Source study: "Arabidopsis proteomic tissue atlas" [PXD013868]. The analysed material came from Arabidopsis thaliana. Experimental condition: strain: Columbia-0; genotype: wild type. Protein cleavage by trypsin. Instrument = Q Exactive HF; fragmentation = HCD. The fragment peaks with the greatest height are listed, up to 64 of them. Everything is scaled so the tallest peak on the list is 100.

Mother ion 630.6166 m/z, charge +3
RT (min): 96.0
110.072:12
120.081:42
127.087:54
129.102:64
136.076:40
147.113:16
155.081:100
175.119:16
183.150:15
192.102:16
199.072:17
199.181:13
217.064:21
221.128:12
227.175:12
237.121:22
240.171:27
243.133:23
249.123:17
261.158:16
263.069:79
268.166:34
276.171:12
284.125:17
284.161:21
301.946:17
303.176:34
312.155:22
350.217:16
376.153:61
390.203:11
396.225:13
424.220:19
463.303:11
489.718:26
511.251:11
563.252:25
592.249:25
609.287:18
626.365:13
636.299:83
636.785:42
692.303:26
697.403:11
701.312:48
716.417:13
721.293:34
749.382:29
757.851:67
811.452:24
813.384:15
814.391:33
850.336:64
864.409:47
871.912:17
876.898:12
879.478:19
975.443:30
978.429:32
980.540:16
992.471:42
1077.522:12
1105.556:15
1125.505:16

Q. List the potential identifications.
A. M[Oxidation]DLLEFFKEEC[Carbamidomethyl]EQR (confidence 99%)

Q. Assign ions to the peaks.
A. 120.081 Imm-F; 175.119 y1; 199.072 b2-CH4SO; 263.069 b2; 303.176 y2; 312.155 b3-CH4SO; 376.153 b3; 390.203 internal LEF; 489.718 y7++; 563.252 y8++; 592.249 y4; 609.287 precursor-CH4SO+++; 636.785 y9++; 692.303 y10-H2O++; 701.312 y10++; 721.293 y5; 757.851 y11++; 814.391 y12++; 850.336 y6; 871.912 y13++; 978.429 y7; 1105.556 b9-CH4SO; 1125.505 y8

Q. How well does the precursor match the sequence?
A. The deviation from the calculated m/z of 630.6185 is -2.9 ppm.